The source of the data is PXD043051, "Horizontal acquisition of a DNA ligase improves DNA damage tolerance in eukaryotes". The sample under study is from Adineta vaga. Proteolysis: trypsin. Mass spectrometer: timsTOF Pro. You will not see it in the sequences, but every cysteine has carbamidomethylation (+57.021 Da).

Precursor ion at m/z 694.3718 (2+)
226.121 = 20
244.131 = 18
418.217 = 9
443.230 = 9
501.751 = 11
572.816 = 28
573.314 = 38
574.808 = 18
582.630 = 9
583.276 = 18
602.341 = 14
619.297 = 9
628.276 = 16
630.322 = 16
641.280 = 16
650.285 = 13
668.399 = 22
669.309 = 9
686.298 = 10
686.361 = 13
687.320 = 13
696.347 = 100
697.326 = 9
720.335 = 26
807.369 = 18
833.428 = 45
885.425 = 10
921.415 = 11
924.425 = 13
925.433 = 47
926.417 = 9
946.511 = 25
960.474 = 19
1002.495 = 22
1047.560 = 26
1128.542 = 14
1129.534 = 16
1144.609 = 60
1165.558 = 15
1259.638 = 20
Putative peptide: KDPTILTDEDIK [confident]
PTMs: none | Explained intensity: 44% | Observed mass: 1386.729 Da
Annotated peaks: {"b2-H2O": 226.121, "b2": 244.131, "y10++": 572.816, "y10++ iso1": 573.314, "y5": 619.297, "y11++": 630.322, "b6": 668.399, "y6": 720.335, "y7": 833.428, "y8": 946.511, "y9": 1047.560, "b10": 1128.542, "y10": 1144.609, "y11": 1259.638}